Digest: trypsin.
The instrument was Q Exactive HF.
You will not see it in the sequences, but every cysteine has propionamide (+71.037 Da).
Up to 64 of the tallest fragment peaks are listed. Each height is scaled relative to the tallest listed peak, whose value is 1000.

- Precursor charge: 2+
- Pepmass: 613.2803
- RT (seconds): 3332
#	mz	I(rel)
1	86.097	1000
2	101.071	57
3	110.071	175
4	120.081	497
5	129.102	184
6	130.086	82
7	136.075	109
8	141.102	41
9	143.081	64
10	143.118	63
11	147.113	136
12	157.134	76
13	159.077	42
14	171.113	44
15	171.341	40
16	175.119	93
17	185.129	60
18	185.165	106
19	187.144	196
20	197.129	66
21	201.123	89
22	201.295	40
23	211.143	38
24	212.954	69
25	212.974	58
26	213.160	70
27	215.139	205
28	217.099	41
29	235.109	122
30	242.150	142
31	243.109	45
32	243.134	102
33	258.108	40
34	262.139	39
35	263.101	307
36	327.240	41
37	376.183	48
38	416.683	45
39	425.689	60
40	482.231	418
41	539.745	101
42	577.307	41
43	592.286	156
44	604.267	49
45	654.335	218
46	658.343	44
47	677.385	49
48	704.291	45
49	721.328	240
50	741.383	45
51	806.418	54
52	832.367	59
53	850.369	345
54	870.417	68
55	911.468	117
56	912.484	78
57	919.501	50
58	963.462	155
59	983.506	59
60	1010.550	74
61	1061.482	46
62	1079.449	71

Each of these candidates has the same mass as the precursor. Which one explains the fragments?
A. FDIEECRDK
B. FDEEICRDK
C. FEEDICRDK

Answer: A

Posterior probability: 0.99
Fragment matches: 86.097 [immonium L/I], 120.081 [immonium F], 482.231 [y7^2+], 850.369 [y6], 263.101 [b2], 721.328 [y5], 215.139 [internal IE-CO], 129.102 [y1-H2O], 592.286 [y4], 963.462 [y7], 147.113 [y1], 235.109 [a2], 243.134 [internal IE], 539.745 [y8^2+], 130.086 [y1-NH3], 1079.449 [b8], 425.689 [y6^2+], 832.367 [y6-H2O], 604.267 [parent-H2O^2+], 376.183 [b3], 416.683 [y6-H2O^2+], 262.139 [y2]